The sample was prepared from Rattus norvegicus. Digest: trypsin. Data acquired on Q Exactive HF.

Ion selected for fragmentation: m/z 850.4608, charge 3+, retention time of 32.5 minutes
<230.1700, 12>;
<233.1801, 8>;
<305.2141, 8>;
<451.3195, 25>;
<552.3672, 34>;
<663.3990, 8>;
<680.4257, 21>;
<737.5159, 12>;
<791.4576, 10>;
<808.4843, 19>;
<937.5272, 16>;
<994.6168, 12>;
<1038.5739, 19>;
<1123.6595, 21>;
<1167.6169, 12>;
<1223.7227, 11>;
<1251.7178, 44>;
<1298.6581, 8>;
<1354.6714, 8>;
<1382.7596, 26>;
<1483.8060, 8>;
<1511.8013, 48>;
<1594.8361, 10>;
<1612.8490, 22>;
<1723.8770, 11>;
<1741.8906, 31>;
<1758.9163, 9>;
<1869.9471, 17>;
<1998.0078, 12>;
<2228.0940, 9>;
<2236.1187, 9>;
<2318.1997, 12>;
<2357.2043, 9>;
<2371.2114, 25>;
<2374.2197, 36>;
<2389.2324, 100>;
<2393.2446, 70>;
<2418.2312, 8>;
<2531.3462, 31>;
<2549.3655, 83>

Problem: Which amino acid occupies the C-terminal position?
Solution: It is lysine (K).

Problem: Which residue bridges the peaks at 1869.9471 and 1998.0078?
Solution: The residue mass of glutamine (Q) is 128.0586, which matches the gap of 128.0607.

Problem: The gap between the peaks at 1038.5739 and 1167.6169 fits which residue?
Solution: The difference is 129.0430, which corresponds to glutamate (E), residue mass 129.0426.

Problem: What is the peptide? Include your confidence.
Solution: (+304.21)-K(+304.21)QEEQMETEQQTK(+304.21)
Estimated confidence: 99%

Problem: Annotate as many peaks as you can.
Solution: 2549.37 [p]; 1511.80 [b7]; 1251.72 [b5]; 552.37 [y2]; 1741.89 [b9]; 1382.76 [b6]; 451.32 [y1]; 1612.85 [b8]; 680.43 [y3]; 1123.66 [b4]; 1038.57 [y6]; 808.48 [y4]; 1869.95 [b10]; 937.53 [y5]; 1998.01 [b11]; 1167.62 [y7]; 994.62 [b3]; 737.52 [b1]; 1723.88 [b9-H2O]; 1223.72 [a5]; 791.46 [y4-NH3]; 1594.84 [b8-H2O]; 305.21 [intact tag]; 663.40 [y3-NH3]; 1483.81 [a7]; 1298.66 [y8]

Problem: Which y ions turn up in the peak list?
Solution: y1, y2, y3, y4, y5, y6, y7 and y8.

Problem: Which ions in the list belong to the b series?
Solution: b1, b3, b4, b5, b6, b7, b8, b9, b10 and b11.